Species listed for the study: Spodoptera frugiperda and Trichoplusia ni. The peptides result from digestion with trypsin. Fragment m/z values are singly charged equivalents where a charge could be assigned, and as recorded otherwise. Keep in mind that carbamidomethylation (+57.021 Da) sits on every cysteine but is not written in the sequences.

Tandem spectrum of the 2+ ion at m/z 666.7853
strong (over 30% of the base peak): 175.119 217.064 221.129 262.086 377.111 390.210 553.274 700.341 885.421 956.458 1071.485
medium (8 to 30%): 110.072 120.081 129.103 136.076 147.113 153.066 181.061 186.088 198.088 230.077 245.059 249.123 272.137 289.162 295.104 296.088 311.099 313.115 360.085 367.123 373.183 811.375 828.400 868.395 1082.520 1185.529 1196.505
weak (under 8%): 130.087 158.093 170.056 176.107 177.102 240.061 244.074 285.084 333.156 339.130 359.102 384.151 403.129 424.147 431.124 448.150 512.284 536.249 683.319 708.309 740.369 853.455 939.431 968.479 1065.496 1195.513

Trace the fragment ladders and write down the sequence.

Converting the precursor at m/z 666.7853 (2+) to neutral mass gives 1331.556 Da.

y ions: C-terminus first, starting mass water plus a proton (19.018):
y1 175.119: +156.101 = R
y2 289.162: +114.043 = N
y3 390.210: +101.048 = T
y4 553.274: +163.064 = Y
y5 700.341: +147.067 = F
y6 828.400: +128.059 = Q
y7 885.421: +57.021 = G
y8 956.458: +71.037 = A
y9 1071.485: +115.027 = D
y10 1185.529: +114.044 = N
Step from the last y ion to MH+: 147.03 = M(+15.99)

Start at 1.007 (a proton) and follow the b series from the N-terminus:
b2 262.086: +261.079 = a gap, perhaps C(+57.02) + T, or M(+15.99) + N
b3 377.111: +115.025 = D
b4 448.150: +71.039 = A

The spectrum is assigned to M(ox)NDAGQFYTNR, calculated mass 1331.556 Da.

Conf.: 0.99
Peak identities: imm. F (120.081) | imm. Y (136.076) | y1-17 (158.093) | y1 (175.119) | int GQ (186.088) | b2-64 (198.088) | int ND (230.077) | b2-18 (244.074) | b2-17 (245.059) | b2 (262.086) | y2-17 (272.137) | y2 (289.162) | b3-64 (313.115) | int GQF (333.156) | b3-18 (359.102) | b3-17 (360.085) | y3-17 (373.183) | b3 (377.111) | b4-64 (384.151) | y3 (390.210) | b4-17 (431.124) | b4 (448.150) | y9^2 (536.249) | y4 (553.274) | y5-17 (683.319) | y5 (700.341) | y6-17 (811.375) | y6 (828.400) | y7-17 (868.395) | y7 (885.421) | y8-17 (939.431) | y8 (956.458) | y9 (1071.485) | y10 (1185.529)